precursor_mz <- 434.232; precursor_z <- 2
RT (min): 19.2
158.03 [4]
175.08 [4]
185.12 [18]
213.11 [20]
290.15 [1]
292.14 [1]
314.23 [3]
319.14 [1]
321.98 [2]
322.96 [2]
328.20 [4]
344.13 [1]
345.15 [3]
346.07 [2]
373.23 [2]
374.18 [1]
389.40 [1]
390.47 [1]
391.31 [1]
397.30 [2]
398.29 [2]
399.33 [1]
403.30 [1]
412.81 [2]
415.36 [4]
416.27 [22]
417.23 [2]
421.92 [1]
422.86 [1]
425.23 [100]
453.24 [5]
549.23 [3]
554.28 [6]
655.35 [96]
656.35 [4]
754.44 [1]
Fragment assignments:
ion	m/z
y(1)-NH3	158.03
y(1)	175.08
a(2)	185.12
b(2)	213.11
y(2)	290.15
b(3)	314.23
y(5)^2	328.20
b(4)-H2O	397.30
b(4)	415.36
prec-H2O^2	425.23
y(3)	453.24
y(4)	554.28
y(5)	655.35
y(5) M+1	656.35
Top candidate: LVTTYDR
Estimated confidence: confident
Lower-ranked matches: none in contention
Modified residues: none; Chemical formula: C38H62N10O13; Theoretical neutral mass: 866.4498 Da; Bond coverage: 5 of 6; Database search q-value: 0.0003

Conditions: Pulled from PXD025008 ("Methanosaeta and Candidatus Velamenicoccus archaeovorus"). Sample conditions: run type: fraction series; organism: Methanosaeta and Candidatus Velamenicoccus archaeovorus (enrichment culture); material: cells; medium: methanogenic medium with limonene as carbon source; fraction: gel slice 02. Proteins were digested with trypsin. Instrument = LTQ Orbitrap Velos; fragmentation = CID. Fragment masses are of low resolution, good to about 0.5 m/z.